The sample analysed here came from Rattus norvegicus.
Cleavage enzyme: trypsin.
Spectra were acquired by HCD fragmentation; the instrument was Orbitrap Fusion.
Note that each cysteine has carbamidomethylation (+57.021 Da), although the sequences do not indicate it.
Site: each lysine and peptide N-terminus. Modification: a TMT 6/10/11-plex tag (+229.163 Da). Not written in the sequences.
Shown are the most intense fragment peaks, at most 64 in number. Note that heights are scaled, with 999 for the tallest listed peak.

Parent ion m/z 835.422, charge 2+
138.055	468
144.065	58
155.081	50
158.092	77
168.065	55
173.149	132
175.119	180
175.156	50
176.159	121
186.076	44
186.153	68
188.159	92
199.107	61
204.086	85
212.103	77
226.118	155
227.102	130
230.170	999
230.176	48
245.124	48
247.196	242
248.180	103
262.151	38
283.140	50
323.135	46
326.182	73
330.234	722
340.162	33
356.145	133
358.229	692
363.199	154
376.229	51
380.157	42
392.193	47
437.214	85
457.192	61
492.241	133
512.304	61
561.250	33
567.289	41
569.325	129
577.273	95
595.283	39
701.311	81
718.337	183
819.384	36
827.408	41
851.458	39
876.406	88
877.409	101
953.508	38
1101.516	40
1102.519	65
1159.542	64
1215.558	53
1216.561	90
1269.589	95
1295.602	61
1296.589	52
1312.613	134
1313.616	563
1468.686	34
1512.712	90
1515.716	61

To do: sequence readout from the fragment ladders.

Charge 2+ and m/z 835.422 put the neutral mass of the precursor at 1668.829 Da.

y series (read from the C-terminus; start 19.018, water plus a proton):
y1 175.119: +156.101 = R
y2 262.151: +87.032 = S
y3 363.199: +101.048 = T
y4 492.241: +129.042 = E
y6 718.337: +226.096 = a gap that fits E + P (order open)
y7 819.384: +101.047 = T
y8 876.406: +57.022 = G
y10 1101.516: +225.110 = a gap that fits P + Q (order open)
y ion 1215.558: +114.042 = tentatively N, or G + G
y ion 1312.613: +97.055 = P
How far from the last y ion to MH+? 357.22 = Q with the terminal +229.16

b series read N-terminus first; origin at a proton (1.007):
b1 358.229: +357.222 = Q with the terminal +229.16
b3 512.304: +154.075 = a gap that fits G + P (order open)
b4 569.325: +57.021 = G
b ion 851.458: +282.133 = a gap, not read here

Between the cleavages of b 512.304 and y 1215.558, by the precursor mass: 57.02 = G

Partial sequence: QPGG{225.110}GT{226.096}ETSR.

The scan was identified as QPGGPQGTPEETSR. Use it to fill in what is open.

225.110: PQ, 225.111 by calculation
226.096: PE, 226.095 by calculation
Total: 1668.827 Da calculated, 1668.829 Da from the precursor.

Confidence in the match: very strong, 99%
What each peak is:
- 175.119: y1
- 262.151: y2
- 363.199: y3
- 492.241: y4
- 718.337: y6
- 819.384: y7
- 876.406: y8
- 1101.516: y10
- 1215.558: y12
- 1312.613: y13
- 358.229: b1
- 512.304: b3
- 569.325: b4
- 851.458: b7
- 158.092: y1-NH3
- 245.124: y2-NH3
- 701.311: y6-NH3
- 330.234: a1
- 212.103: int PGG
- 283.140: int GPQ
- 340.162: int GGPQ
- 356.145: int PEE
- 437.214: int PGGPQ
- 457.192: int TPEE
- 230.170: whole tag